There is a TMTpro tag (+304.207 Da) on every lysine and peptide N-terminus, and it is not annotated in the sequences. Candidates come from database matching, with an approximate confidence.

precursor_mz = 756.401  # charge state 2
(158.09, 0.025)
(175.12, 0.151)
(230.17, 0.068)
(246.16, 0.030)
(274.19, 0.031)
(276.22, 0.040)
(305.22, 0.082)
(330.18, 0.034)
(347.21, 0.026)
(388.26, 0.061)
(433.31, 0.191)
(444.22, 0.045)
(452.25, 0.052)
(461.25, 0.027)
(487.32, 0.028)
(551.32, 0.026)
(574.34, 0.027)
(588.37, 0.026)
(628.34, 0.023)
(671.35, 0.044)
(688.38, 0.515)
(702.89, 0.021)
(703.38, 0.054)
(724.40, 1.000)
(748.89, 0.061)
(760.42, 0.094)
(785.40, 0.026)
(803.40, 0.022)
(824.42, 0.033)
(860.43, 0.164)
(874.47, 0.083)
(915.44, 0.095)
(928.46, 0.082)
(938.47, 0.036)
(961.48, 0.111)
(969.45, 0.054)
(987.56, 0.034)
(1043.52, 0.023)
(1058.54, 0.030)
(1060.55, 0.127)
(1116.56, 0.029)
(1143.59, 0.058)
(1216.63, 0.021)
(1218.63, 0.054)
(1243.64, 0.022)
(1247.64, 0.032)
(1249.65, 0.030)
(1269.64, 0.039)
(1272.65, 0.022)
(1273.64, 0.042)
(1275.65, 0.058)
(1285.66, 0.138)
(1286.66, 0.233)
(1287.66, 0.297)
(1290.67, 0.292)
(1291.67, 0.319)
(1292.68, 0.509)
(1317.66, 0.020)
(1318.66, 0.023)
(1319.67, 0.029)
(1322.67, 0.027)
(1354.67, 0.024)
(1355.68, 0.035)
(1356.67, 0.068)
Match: M[Oxidation]VTGDNINTAR (99%)
PTMs: oxidation on M1 | Chemical formula: C55[13C]7H107N17[15N]2O22S | Theoretical neutral mass: 1510.7734 Da | Share of listed intensity explained: 48% | Backbone bonds with an ion: 10 of 10 | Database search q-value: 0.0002 | Measured neutral mass: 1510.787 Da | Order taken from the database: none
Interpreted peaks: precursor-CH4SO++ = 724.40, y6 = 688.38, y8 = 860.43, y1 = 175.12, y10 = 1060.55, y9 = 961.48, b5-CH4SO = 760.42, b6-CH4SO = 874.47, intact tag = 305.22, b1 = 452.25, y4-NH3 = 444.22, y6-NH3 = 671.35, b6 = 938.47, b7-CH4SO = 987.56, y3-NH3 = 330.18, b5 = 824.42, y2 = 246.16, b10-H2O = 1319.67, b2-CH4SO = 487.32, y4 = 461.25, y5 = 574.34, b2 = 551.32, y3 = 347.21, y7-H2O = 785.40, b3-CH4SO = 588.37, y1-NH3 = 158.09, y10-NH3 = 1043.52, y7 = 803.40

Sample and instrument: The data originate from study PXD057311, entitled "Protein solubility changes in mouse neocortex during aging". The sample was taken from Mus musculus. Protein cleavage by trypsin. Mass spectrometer Orbitrap Exploris 480, fragmentation HCD.